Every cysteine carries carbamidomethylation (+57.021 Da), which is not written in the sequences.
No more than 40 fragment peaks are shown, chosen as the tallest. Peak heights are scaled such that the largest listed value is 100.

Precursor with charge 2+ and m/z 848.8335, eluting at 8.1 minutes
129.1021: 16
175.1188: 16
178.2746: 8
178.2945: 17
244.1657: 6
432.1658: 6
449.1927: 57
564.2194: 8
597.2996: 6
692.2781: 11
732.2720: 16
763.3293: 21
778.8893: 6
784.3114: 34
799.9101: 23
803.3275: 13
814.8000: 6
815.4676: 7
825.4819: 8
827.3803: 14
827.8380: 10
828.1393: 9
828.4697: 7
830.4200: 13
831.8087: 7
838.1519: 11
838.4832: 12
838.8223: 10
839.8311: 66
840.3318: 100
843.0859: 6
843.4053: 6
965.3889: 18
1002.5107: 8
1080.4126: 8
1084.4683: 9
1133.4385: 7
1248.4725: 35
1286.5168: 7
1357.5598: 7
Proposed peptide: EGNCRDCIQDCNR (0.99)
Modifications: only the fixed ones
Elemental formula: C61H101N25O26S3
Mass error: +0.8 ppm
Share of listed intensity explained: 58%
Bond coverage: 7 of 12
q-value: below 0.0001
From protein: Sperm-associated antigen 1 (Spag1, Q80ZX8)
Fragment assignments: 175.1188 y1, 432.1658 y3-NH3, 449.1927 y3, 564.2194 y4, 692.2781 y5, 732.2720 b6, 784.3114 y12²⁺, 839.8311 parent-H2O²⁺, 840.3318 parent-H2O²⁺ 13C, 965.3889 y7, 1080.4126 y8, 1133.4385 b9, 1248.4725 b10

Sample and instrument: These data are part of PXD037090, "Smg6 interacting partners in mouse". The material is from Mus musculus. Sample details: material: chromatoid body from testis; genotype: Smg6 germ-cell conditional knockout (Ngn3-Cre); extract: DDX4 immunoprecipitation (chromatoid body isolation). The peptides result from digestion with trypsin. Acquisition: HCD on LTQ Orbitrap Elite.